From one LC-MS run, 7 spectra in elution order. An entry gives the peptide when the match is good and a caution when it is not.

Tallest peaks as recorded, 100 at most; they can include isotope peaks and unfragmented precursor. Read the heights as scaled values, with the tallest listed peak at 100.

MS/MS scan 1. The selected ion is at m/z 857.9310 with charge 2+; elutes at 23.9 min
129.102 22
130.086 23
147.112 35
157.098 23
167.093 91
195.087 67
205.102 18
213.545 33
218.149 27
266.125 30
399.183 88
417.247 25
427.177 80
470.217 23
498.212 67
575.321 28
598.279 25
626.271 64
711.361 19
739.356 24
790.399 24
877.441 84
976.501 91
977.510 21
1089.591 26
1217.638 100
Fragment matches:
- y1-H2O+, 129.102
- y1-NH3+, 130.086
- y1+, 147.112
- int GH-CO, 167.093
- int GH, 195.087
- a2+, 205.102
- y2+, 218.149
- int GHA, 266.125
- a4+, 399.183
- y4+, 417.247
- b4+, 427.177
- a5+, 470.217
- b5+, 498.212
- y6+, 575.321
- a7+, 598.279
- b7+, 626.271
- a8+, 711.361
- b8+, 739.356
- y9+, 790.399
- y10+, 877.441
- y11+, 976.501
- y11+ isotope, 977.510
- y12+, 1089.591
- y14+, 1217.638
Putative peptide: TMGHAGAIVSGSAGTAQAK
Probability: 0.99
Lower-ranked matches: nothing close
Chemical formula: C70H119N23O25S
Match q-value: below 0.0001

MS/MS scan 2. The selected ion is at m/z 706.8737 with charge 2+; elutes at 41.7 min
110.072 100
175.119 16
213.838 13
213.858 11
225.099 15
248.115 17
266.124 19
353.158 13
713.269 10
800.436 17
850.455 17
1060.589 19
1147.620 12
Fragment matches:
- immonium H, 110.072
- y1+, 175.119
- int HS, 225.099
- b3-H2O+, 248.115
- b3+, 266.124
- b4+, 353.158
- y8+, 800.436
- y10+, 1060.589
- y11+, 1147.620
Putative peptide: GAHSFLVVANAGNR
Probability: 0.90
Lower-ranked matches: nothing close
Chemical formula: C61H97N21O18
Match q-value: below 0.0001

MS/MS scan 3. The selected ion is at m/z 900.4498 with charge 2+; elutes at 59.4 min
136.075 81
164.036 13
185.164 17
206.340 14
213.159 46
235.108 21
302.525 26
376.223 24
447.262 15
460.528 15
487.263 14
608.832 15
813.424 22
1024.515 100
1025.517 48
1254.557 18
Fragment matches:
- immonium Y, 136.075
- a2+, 185.164
- b2+, 213.159
- int YA, 235.108
- b3+, 376.223
- b4+, 447.262
- y9+, 813.424
- y11+, 1024.515
- y11+ isotope, 1025.517
- y13+, 1254.557
Putative peptide: VLYAVDDPNPVAGGGAER
Probability: 0.90
Lower-ranked matches: nothing close
Chemical formula: C78H122N22O27
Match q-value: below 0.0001

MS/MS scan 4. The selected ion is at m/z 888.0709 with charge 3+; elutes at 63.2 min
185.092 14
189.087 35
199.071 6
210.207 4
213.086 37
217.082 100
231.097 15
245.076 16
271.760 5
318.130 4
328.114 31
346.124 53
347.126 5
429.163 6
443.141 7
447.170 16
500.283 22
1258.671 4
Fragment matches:
- int PD-CO, 185.092
- a2+, 189.087
- b2-H2O+, 199.071
- int PD, 213.086
- b2+, 217.082
- int ET, 231.097
- int DE, 245.076
- a3+, 318.130
- b3-H2O+, 328.114
- b3+, 346.124
- b3+ isotope, 347.126
- b4-H2O+, 429.163
- int PDDD, 443.141
- b4+, 447.170
- y4+, 500.283
- y11+, 1258.671
Putative peptide: TDETPDDDTLADDTATETRVPLDR
Probability: 0.60
Lower-ranked matches: nothing close

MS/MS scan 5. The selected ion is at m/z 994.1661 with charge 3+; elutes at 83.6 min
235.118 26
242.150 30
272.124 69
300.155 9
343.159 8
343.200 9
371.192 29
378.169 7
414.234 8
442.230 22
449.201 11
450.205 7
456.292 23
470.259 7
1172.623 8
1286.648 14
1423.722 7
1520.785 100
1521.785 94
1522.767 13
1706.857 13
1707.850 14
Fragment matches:
- int PH, 235.118
- b3+, 242.150
- int AEA, 272.124
- int VAE, 300.155
- b4+, 371.192
- a5+, 414.234
- b5+, 442.230
- int DVYA, 449.201
- int DVYA isotope, 450.205
- y4+, 456.292
- y12+, 1172.623
- y14+, 1423.722
- y15+, 1520.785
- y15+ isotope, 1521.785
- y16+, 1706.857
- y16+ isotope, 1707.850
Putative peptide: AVAEAVEGVDVYAWPHNETSTGVAAPIAR
Probability: 0.90
Lower-ranked matches: nothing close
Chemical formula: C132H202N36O43
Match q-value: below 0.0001

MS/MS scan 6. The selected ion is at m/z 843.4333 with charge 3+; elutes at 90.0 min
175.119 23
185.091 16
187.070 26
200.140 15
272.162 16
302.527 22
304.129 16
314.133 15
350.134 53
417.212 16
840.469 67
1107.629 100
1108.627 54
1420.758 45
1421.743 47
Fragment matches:
- y1+, 175.119
- int PS, 185.091
- b2+, 187.070
- y3-NH3++, 200.140
- int TIG, 272.162
- int PSE, 314.133
- b3+, 350.134
- y7+, 840.469
- y10+, 1107.629
- y10+ isotope, 1108.627
- y13+, 1420.758
Putative peptide: EGYIC[Carbamidomethyl]TIGITPSEPAVGFGYIKR
Probability: 0.90
Lower-ranked matches: nothing close
Chemical formula: C115H178N28O34S
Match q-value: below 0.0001

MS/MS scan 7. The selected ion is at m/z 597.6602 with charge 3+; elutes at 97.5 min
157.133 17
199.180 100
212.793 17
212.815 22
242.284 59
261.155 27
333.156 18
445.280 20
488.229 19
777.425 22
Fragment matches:
- a2+, 199.180
- y2+, 261.155
- int ANF, 333.156
- y4+, 445.280
- y7+, 777.425
Putative peptide: LISDTAINSVANFALNK
Probability: 0.60
Lower-ranked matches: nothing close

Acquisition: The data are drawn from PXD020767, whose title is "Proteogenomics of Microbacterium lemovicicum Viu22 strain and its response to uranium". The biological source of the sample is Microbacterium sp. LEw-1055. Conditions of this sample: strain: Viu22. Proteins were subjected to digestion with trypsin. MS/MS acquired on Q Exactive HF.